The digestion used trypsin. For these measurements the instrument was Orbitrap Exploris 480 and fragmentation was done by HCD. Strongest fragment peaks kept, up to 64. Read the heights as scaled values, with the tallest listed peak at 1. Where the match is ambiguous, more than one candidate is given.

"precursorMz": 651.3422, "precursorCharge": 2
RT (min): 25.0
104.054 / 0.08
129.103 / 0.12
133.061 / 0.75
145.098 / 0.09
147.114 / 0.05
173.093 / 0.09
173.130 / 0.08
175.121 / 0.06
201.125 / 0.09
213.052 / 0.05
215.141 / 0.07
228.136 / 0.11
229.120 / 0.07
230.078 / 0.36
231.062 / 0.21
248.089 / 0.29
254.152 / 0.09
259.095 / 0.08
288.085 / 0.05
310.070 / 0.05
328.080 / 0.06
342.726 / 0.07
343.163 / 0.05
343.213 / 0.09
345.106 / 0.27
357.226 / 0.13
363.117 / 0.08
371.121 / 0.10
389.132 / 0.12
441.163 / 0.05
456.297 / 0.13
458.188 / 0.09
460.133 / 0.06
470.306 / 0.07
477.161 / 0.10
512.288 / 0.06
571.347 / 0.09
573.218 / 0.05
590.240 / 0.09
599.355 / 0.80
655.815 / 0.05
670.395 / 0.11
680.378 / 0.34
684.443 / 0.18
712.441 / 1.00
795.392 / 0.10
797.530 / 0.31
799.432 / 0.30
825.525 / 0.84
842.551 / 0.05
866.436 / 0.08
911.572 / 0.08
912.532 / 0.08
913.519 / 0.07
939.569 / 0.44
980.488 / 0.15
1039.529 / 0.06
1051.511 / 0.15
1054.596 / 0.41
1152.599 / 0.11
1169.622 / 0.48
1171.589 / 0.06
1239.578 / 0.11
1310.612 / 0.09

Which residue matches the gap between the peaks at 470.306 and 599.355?
Delta = 129.049; match: glutamate (E) (residue mass 129.043).

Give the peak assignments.
y1 +N 133.061, y2 +D 248.089, y3 +D 363.117, y4 +N 477.161, y5 +L 590.240, b2 +LS 201.125, b3 +R 357.226, b4 +L 470.306, b5 +E 599.355, b6 +I 712.441, b7 +L 825.525, b8 +N 939.569, b9 +D 1054.596, b10 +D 1169.622, y2-H2O 230.078, y2-NH3 231.062, y3-H2O 345.106, y4-NH3 460.133, y5-NH3 573.218, b10-NH3 1152.599, a2 173.130, a6 684.443, a7 797.530, a8 911.572, int(LN) 228.136, int(LND) 343.163, int(LNDD) 458.188

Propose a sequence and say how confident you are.
LSRLEILNDDN
Est. probability: 0.99
Likely co-fragmented peptide: DGDTIEVDIPAR (2+), giving y1 175.121, b3 288.085, y3 343.213, b4 389.132, y4 456.297, y6 670.395, y7 799.432